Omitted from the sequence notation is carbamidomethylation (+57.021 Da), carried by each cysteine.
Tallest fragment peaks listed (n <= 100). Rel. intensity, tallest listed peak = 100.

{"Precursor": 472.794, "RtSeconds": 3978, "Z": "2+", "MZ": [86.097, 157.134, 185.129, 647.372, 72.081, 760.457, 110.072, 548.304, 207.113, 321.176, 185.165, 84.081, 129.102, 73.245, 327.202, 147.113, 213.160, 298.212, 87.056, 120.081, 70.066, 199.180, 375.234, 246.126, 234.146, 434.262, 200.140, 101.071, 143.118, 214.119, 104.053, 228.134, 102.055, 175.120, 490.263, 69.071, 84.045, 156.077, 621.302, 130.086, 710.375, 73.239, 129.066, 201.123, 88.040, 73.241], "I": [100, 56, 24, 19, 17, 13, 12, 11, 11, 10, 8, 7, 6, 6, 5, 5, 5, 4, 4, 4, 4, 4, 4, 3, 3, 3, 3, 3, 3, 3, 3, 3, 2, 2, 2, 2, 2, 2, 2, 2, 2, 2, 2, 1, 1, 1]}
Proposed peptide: ALIVNISSK 0.99
Modified residues: none
Formula: C42H77N11O13
Calculated monoisotopic mass: 943.5702 Da
Explained intensity: 80%
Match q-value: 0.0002
Species: Nematostella vectensis
Observed mass: 943.573 Da
Peaks accounted for: 72.081 immonium V; 84.081 immonium K-NH3; 86.097 immonium L/I; 87.056 immonium N; 129.102 y1-H2O; 130.086 y1-NH3; 147.113 y1; 157.134 a2; 185.129 b2; 185.165 IV-CO internal; 200.140 NI-CO internal; 201.123 IS internal; 213.160 IV internal; 214.119 VN internal; 228.134 NI internal; 234.146 y2; 298.212 b3; 321.176 y3; 327.202 IVN internal; 434.262 y4; 548.304 y5; 647.372 y6; 760.457 y7

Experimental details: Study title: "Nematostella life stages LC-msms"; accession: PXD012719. Sampled organism(s): Nematostella vectensis. Cleaved with trypsin. These are HCD spectra acquired on Q Exactive.